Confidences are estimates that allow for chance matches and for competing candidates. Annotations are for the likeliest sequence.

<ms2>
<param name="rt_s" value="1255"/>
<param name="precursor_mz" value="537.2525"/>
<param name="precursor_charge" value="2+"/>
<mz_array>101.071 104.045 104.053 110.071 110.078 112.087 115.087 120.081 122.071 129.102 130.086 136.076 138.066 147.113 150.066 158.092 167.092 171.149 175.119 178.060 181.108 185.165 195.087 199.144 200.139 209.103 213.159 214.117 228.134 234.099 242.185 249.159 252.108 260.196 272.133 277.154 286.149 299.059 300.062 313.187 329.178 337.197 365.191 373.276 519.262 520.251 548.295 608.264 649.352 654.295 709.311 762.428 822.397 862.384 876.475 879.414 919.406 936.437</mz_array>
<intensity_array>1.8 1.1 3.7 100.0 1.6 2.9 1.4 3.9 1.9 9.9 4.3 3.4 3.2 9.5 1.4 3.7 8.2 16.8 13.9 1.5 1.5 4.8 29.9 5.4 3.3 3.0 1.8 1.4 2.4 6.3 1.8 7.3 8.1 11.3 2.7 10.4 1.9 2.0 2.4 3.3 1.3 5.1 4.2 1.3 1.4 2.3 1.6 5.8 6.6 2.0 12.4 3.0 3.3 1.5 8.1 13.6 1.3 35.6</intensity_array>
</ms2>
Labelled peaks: imm. M at 104.053, imm. H at 110.071, imm. R-17 at 112.087, y1-17 at 158.092, a2 at 167.092, y1 at 175.119, b2 at 195.087, int(GGI) at 228.134, b3-18 at 234.099, b3 at 252.108, y2-17 at 272.133, a4 at 337.197, b4 at 365.191, y5 at 608.264, y6 at 709.311, y7 at 822.397, y8-17 at 862.384, y8 at 879.414, y9-17 at 919.406, y9 at 936.437
Peptide: HGGITGMMNR, very high
Modified residues: none; Elemental formula: C42H72N16O13S2; Calculated monoisotopic mass: 1072.4906 Da; Bonds covered: 6 of 9; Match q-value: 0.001; Measured neutral mass: 1072.490 Da

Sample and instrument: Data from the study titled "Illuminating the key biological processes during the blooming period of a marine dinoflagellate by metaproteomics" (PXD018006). The sample comes from Prorocentrum donghaiense. Metaproteomic comparison of field-collected cells of the bloom-forming marine dinoflagellate Prorocentrum donghaiense at non-bloom, mid-bloom and late-bloom stages, asking how high biomass growth is sustained under low CO2 and inorganic nutrients. The deposited runs appear to be high-pH fractions of peptide samples. Experimental condition: material: cells (field phytoplankton); setting: coastal sea, dinoflagellate bloom area; extract: tryptic peptides, high-pH reversed-phase fraction. Proteins were proteolysed with trypsin. Acquisition details: instrument Q Exactive HF, fragmentation HCD.